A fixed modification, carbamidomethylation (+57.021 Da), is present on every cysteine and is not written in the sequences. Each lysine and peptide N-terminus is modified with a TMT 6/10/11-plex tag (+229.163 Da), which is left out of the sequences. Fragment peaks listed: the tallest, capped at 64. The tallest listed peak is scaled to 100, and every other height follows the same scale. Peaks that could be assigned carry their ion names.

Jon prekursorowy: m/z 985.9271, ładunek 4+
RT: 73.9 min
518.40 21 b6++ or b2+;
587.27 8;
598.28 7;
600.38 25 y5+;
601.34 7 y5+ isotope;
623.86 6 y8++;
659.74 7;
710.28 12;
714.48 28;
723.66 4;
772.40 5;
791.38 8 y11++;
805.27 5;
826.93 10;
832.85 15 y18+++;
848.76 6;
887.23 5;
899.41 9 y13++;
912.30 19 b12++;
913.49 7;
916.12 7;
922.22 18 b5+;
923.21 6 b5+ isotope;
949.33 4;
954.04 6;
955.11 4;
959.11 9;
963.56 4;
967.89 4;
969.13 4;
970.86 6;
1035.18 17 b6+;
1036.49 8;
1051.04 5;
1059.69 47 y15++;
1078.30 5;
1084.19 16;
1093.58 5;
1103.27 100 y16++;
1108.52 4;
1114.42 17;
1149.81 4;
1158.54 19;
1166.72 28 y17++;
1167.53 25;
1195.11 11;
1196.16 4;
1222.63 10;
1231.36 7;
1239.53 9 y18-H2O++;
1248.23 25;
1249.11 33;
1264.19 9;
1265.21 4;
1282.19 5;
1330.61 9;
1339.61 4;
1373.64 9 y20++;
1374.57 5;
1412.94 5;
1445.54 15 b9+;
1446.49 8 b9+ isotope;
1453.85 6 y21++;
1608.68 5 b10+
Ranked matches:
#1 CQCDELCSYYQSCCTDYTAECKPQVTR, 0.99
Chemical formula: C155[13C]8H252N42[15N]2O57S6; Precursor error: +2.2 ppm; Share of listed intensity explained: 49%; Backbone bonds with an ion: 11 of 26; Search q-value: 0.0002; Protein: Vitronectin (VTN, P04004); Location: 38-64

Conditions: Species: Homo sapiens. Sample conditions: run type: fraction series; material: hiPSC-derived pancreatic endocrine cells and adult pancreatic islets (mixed in TMT pool); extract: basic pH reversed-phase peptide fraction. The proteins had been digested by trypsin. Instrument and fragmentation method: Orbitrap Fusion, CID. Fragment tolerance: 0.5 m/z.